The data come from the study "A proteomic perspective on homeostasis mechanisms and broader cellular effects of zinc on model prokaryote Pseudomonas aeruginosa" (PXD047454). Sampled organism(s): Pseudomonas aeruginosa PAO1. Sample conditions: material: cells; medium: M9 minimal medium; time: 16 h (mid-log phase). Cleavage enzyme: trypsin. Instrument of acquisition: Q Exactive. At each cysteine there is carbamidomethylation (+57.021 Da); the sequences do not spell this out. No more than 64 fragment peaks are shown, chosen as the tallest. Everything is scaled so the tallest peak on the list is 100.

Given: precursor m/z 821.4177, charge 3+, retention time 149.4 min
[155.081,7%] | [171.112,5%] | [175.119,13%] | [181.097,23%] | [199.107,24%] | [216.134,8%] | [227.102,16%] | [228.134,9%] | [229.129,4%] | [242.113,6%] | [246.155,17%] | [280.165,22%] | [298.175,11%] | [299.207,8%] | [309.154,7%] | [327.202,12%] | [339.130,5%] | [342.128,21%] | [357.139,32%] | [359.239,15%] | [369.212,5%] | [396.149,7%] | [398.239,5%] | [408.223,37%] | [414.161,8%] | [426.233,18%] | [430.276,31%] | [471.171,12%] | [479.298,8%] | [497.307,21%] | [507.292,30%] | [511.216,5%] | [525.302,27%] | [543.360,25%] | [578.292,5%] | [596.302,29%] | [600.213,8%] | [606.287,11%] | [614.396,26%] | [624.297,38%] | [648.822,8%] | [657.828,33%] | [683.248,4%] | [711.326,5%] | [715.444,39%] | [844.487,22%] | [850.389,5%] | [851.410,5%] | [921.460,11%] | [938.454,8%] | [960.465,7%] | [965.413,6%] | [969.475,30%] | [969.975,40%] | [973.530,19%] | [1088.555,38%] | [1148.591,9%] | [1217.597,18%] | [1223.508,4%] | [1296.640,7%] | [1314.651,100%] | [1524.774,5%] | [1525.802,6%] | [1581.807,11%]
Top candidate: AGVPTVPGSDGPLPEDEETALAIAR, confident, 99%
Formula: C106H172N28O39; Monoisotopic mass: 2461.2336 Da; Backbone bonds with an ion: 17 of 24; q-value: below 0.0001; Protein match: Biotin carboxylase (accC, P37798); Protein positions: 126-150; Precursor neutral mass: 2461.231 Da
Fragment annotation:
[155.081,7%] <int. PG> | [171.112,5%] <int. PT-CO> | [175.119,13%] <y1> | [181.097,23%] <int. PT-H2O> | [199.107,24%] <int. PT> | [216.134,8%] <unknown> | [227.102,16%] <int. PE> | [228.134,9%] <b3> | [229.129,4%] <y2-NH3> | [242.113,6%] <int. PGS> | [246.155,17%] <y2> | [280.165,22%] <int. VPT-H2O> | [298.175,11%] <int. VPT> | [299.207,8%] <unknown> | [309.154,7%] <unknown> | [327.202,12%] <unknown> | [339.130,5%] <unknown> | [342.128,21%] <int. PED> | [357.139,32%] <int. PGSD> | [359.239,15%] <y3> | [369.212,5%] <unknown> | [396.149,7%] <unknown> | [398.239,5%] <a5> | [408.223,37%] <b5-H2O> | [414.161,8%] <int. PGSDG> | [426.233,18%] <b5> | [430.276,31%] <y4> | [471.171,12%] <int. PEDE> | [479.298,8%] <unknown> | [497.307,21%] <a6> | [507.292,30%] <b6-H2O> | [511.216,5%] <int. PGSDGP> | [525.302,27%] <b6> | [543.360,25%] <y5> | [578.292,5%] <unknown> | [596.302,29%] <unknown> | [600.213,8%] <int. PEDEE> | [606.287,11%] <unknown> | [614.396,26%] <y6> | [624.297,38%] <unknown> | [648.822,8%] <y12-H2O²⁺> | [657.828,33%] <y12²⁺> | [683.248,4%] <unknown> | [711.326,5%] <unknown> | [715.444,39%] <y7> | [844.487,22%] <y8> | [850.389,5%] <unknown> | [851.410,5%] <unknown> | [921.460,11%] <unknown> | [938.454,8%] <b11> | [960.465,7%] <y19-H2O²⁺> | [965.413,6%] <unknown> | [969.475,30%] <y19²⁺> | [969.975,40%] <y19²⁺ 13C> | [973.530,19%] <y9> | [1088.555,38%] <y10> | [1148.591,9%] <b13> | [1217.597,18%] <y11> | [1223.508,4%] <unknown> | [1296.640,7%] <y12-H2O> | [1314.651,100%] <y12> | [1524.774,5%] <y14> | [1525.802,6%] <unknown> | [1581.807,11%] <y15>